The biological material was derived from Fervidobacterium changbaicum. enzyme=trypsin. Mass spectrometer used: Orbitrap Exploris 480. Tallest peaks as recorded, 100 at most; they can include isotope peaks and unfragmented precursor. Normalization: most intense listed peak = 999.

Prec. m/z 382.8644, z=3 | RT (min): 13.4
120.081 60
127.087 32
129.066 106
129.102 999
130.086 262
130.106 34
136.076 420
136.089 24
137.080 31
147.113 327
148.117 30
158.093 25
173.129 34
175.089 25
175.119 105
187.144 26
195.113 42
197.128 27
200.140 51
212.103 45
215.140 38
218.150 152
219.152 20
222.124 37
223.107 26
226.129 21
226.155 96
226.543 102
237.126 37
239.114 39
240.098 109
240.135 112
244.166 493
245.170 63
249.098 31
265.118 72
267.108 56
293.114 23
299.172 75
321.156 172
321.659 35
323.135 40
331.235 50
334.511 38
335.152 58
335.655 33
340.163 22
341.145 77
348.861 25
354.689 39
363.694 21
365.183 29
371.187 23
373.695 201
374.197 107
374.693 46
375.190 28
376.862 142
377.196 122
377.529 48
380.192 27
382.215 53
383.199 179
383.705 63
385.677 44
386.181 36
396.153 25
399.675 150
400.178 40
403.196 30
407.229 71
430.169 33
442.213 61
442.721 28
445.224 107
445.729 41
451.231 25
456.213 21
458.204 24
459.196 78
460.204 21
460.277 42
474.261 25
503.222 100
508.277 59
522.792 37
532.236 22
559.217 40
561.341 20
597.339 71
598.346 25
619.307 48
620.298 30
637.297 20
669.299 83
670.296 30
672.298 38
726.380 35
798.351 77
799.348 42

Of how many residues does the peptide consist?
9 amino acid residues.

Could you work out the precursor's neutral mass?
The neutral mass is 1145.571 Da, from (m/z − 1.00728) × 3.

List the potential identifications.
  EKYEHEIAK [firm]

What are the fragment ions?
129.102 y1-H2O, 136.076 imm Y, 147.113 y1, 130.086 y1-NH3, 218.150 y2, 399.675 b6-H2O++, 376.862 precursor-H2O+++, 377.196 precursor-H2O+++ 13C, 240.135 b2-H2O, 445.224 y7++, 669.299 b5-H2O, 798.351 b6-H2O, 299.172 y5++, 597.339 y5, 335.152 b5-H2O++, 200.140 y2-H2O, 331.235 y3, 377.529 precursor-H2O+++ 13C2, 799.348 b6-H2O 13C, 460.277 y4, 445.729 y7++ 13C, 559.217 internal YEHE, 400.178 b6-H2O++ 13C, 354.689 y6-H2O++, 726.380 y6, 130.106 y1-H2O 13C, 335.655 b5-H2O++ 13C, 137.080 imm Y 13C, 148.117 y1 13C, 670.296 b5-H2O 13C, 403.196 b3-H2O, 380.192 internal HEI, 598.346 y5 13C, 396.153 internal EHE, 451.231 internal HEIA, 532.236 b4-H2O, 456.213 b7-H2O++, 363.694 y6++, 219.152 y2 13C

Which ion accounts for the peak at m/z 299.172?
m/z 299.172 represents y5++, namely the last 5 residues (HEIAK), charge 2+.

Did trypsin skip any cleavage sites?
Number missed: 1, directly after K2.